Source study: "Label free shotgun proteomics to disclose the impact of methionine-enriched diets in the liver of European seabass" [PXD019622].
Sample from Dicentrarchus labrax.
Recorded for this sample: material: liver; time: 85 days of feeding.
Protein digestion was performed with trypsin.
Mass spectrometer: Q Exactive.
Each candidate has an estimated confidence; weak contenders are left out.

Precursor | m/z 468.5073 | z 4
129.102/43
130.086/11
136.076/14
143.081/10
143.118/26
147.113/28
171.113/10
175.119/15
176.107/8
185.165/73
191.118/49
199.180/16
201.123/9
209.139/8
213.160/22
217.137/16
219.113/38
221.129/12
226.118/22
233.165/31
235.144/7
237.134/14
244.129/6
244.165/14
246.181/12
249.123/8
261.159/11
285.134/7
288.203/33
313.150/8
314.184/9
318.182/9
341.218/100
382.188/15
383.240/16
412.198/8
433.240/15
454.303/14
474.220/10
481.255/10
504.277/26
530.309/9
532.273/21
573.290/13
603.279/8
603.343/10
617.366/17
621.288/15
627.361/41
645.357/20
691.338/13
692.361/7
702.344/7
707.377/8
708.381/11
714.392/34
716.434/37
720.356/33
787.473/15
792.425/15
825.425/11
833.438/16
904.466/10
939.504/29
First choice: VLFTDKEVPQSPFHVK (confidence 99%)
Mods: none
Formula: C88H135N21O24
Monoisotopic mass: 1869.9989 Da
Matched intensity: 33%
Bonds covered: 9 of 15
Precursor neutral mass: 1870.000 Da
Stretches of unproven order: V1-L2, F3-E7, P9-Q10
Explained peaks:
mz,ion
147.113,y1
246.181,y2
383.240,y3
530.309,y4
627.361,y5
314.184,y5^2
714.392,y6
939.504,y8
213.160,b2
833.438,b7
129.102,y1-18
130.086,y1-17
825.425,y7-17
185.165,a2
313.150,PQS internal
382.188,PFH internal
474.220,TDKE internal
481.255,PFHV internal